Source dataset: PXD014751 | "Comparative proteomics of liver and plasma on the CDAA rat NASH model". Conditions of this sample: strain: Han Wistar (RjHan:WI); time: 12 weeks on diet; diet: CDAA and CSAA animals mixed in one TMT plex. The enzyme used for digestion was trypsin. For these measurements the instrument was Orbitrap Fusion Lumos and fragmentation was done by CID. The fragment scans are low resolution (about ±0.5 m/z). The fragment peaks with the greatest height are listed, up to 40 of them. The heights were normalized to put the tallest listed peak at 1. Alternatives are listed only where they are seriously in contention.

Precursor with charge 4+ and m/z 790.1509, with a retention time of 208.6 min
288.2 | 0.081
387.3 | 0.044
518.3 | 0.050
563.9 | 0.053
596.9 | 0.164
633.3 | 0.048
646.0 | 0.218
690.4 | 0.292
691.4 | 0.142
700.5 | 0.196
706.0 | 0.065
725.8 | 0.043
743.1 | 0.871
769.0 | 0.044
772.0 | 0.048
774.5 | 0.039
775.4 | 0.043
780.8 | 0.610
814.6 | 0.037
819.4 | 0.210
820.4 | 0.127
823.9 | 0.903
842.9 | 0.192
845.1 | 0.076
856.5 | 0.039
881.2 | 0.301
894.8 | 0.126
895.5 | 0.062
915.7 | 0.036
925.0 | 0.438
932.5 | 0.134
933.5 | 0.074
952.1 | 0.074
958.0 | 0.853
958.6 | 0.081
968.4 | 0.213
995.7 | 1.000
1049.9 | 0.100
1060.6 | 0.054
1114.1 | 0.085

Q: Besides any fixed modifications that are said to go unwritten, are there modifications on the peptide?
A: Affirmative: a TMT 6/10/11-plex tag on the N-terminus and a TMT 6/10/11-plex tag on K1.

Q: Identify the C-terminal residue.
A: Arginine, written R.

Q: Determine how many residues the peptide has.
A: A total of 22 residues.

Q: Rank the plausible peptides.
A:
1. (+229.16)-K(+229.16)DYHIEEGEEVFYQLEGDMVLR 0.99

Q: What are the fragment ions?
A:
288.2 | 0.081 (y(2))
387.3 | 0.044 (y(3))
518.3 | 0.050 (y(4))
563.9 | 0.053 (n/a)
596.9 | 0.164 (b(11)^3+)
633.3 | 0.048 (y(5))
646.0 | 0.218 (b(12)^3+)
690.4 | 0.292 (y(6))
691.4 | 0.142 (y(6) isotope)
700.5 | 0.196 (b(13)^3+)
706.0 | 0.065 (n/a)
725.8 | 0.043 (n/a)
743.1 | 0.871 (b(14)^3+)
769.0 | 0.044 (n/a)
772.0 | 0.048 (n/a)
774.5 | 0.039 (n/a)
775.4 | 0.043 (n/a)
780.8 | 0.610 (b(9)^2+ or b(15)^3+)
814.6 | 0.037 (n/a)
819.4 | 0.210 (y(7))
820.4 | 0.127 (y(7) isotope)
823.9 | 0.903 (b(16)^3+)
842.9 | 0.192 (b(17)^3+)
845.1 | 0.076 (b(10)^2+)
856.5 | 0.039 (n/a)
881.2 | 0.301 (b(18)^3+)
894.8 | 0.126 (b(11)^2+)
895.5 | 0.062 (n/a)
915.7 | 0.036 (n/a)
925.0 | 0.438 (n/a)
932.5 | 0.134 (y(8))
933.5 | 0.074 (y(8) isotope)
952.1 | 0.074 (n/a)
958.0 | 0.853 (n/a)
958.6 | 0.081 (n/a)
968.4 | 0.213 (b(12)^2+)
995.7 | 1.000 (n/a)
1049.9 | 0.100 (b(13)^2+)
1060.6 | 0.054 (y(9))
1114.1 | 0.085 (n/a)

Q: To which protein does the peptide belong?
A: 3-hydroxyanthranilate 3,4-dioxygenase (Haao, P46953), residues 44 to 65.

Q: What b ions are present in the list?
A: b10, b11, b12, b13, b14, b16, b17 and b18.